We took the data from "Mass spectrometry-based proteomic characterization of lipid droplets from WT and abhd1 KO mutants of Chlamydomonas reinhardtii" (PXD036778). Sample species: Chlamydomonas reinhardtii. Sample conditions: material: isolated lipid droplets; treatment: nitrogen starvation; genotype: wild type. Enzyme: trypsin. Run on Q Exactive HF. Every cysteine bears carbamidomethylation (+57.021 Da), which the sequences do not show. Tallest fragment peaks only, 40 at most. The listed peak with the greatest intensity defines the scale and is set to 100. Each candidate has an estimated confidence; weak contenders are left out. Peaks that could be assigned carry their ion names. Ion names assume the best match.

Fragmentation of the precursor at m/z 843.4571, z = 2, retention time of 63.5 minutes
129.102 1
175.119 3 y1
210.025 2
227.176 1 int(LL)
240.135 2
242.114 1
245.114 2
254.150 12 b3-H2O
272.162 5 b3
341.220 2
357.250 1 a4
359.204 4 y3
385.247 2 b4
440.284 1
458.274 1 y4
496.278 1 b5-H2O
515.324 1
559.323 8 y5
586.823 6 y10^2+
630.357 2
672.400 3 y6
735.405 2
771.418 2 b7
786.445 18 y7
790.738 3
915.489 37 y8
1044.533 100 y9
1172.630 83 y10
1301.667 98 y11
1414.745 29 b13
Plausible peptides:
1. GTLLEKEENITVSPR	secure, 99%
Chemical formula: C72H124N20O26 | Monoisotopic mass: 1684.8996 Da | Error: +0.0 ppm | Cleavages seen: 12 of 14 | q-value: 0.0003 | Protein match: Photosystem I reaction center subunit III, chloroplastic (PSAF, P12356) | Position in protein: 213-227 | Protein's organism: Chlamydomonas reinhardtii | Measured neutral mass: 1684.900 Da | Residues whose order the peaks leave open: G1-L3